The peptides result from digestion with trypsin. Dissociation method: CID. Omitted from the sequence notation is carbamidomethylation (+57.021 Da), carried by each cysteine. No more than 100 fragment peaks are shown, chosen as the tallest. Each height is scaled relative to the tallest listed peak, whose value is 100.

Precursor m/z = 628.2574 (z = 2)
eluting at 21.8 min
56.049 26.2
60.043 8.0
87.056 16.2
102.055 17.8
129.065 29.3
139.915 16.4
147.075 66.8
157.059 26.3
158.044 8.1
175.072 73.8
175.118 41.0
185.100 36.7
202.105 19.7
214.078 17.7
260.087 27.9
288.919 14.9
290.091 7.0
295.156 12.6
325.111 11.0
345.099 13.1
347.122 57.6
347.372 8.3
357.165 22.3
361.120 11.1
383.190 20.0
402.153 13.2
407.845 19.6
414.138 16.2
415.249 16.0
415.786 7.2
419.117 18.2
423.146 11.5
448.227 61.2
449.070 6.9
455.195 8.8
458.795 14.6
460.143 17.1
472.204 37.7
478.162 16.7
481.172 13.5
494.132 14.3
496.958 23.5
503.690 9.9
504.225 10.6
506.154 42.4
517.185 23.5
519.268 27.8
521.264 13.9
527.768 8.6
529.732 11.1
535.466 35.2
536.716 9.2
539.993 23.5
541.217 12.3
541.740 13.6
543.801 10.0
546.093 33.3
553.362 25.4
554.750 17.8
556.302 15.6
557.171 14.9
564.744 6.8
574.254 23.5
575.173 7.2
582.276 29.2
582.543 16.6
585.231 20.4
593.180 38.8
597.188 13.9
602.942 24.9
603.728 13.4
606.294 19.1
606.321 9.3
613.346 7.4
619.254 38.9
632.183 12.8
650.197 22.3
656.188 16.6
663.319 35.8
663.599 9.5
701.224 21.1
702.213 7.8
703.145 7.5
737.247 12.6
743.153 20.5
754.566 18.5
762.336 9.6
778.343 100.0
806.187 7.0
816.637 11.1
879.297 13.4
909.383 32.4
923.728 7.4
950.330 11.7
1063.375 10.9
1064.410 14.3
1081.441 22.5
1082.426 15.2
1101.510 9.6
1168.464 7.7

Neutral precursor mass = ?
Result 1254.500 Da; calc: (m/z − 1.00728) × 2.

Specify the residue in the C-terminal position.
R = arginine.

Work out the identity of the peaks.
* 60.043 = a1
* 147.075 = a2
* 157.059 = b2-H2O
* 175.072 = b2
* 175.118 = y1
* 214.078 = b3-H2O
* 260.087 = SGD internal
* 347.122 = b4
* 419.117 = GDMD internal
* 448.227 = y4
* 455.195 = y9 2+
* 460.143 = b5-H2O
* 478.162 = b5
* 519.268 = y5
* 541.217 = y11 2+
* 575.173 = b6-H2O
* 593.180 = b6
* 606.294 = y6
* 619.254 = parent-H2O 2+
* 632.183 = b7-H2O
* 650.197 = b7
* 663.319 = y7
* 737.247 = b8
* 778.343 = y8
* 879.297 = b10
* 909.383 = y9
* 950.330 = b11
* 1063.375 = b12-H2O
* 1064.410 = y11-NH3
* 1081.441 = y11
* 1168.464 = y12

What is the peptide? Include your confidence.
SSGDMDGSAAAMR 0.99

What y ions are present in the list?
y1, y4, y5, y6, y7, y8, y9, y11 and y12.